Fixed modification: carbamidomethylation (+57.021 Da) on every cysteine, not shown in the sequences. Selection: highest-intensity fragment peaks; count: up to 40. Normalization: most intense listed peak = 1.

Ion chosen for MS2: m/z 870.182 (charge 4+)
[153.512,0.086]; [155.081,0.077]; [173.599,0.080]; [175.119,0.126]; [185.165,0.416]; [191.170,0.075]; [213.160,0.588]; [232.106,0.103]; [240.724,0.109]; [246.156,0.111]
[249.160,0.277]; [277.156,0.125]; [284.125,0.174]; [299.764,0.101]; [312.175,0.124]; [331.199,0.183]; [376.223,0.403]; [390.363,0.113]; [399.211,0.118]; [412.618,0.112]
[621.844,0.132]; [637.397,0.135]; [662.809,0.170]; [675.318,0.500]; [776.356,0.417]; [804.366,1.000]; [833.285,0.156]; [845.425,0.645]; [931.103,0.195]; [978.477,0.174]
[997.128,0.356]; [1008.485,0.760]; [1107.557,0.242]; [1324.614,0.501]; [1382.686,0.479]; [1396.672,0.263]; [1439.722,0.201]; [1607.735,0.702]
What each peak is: 175.119 (y1); 312.175 (y2); 399.211 (y3); 675.318 (y5); 845.425 (y7); 1008.485 (y8); 1107.557 (y9); 1324.614 (y11); 662.809 (y11 2+); 1607.735 (y14); 804.366 (y14 2+); 997.128 (y29 3+); 213.160 (b2); 376.223 (b3); 185.165 (a2); 155.081 (int GP); 249.160 (int LY-CO); 277.156 (int LY); 284.125 (int GPE)
Interpretation: VLYLGAASGTTVSHVSDLVGPEGCVYAVEFSHR [0.90]
PTMs: only the fixed ones; Matched intensity: 69%; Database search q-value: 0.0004; Neutral mass: 3476.699 Da

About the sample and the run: Sample species: Arabidopsis thaliana. GSrhino tag affinity purification on IgG magnetic beads from total protein extracts (some with DSP cross-linking or digitonin, or TAP), on-bead or in-solution Trypsin/Lys-C digestion, label-free LC-MS/MS on LTQ Orbitrap Velos or Q Exactive. Proteins were proteolysed with trypsin.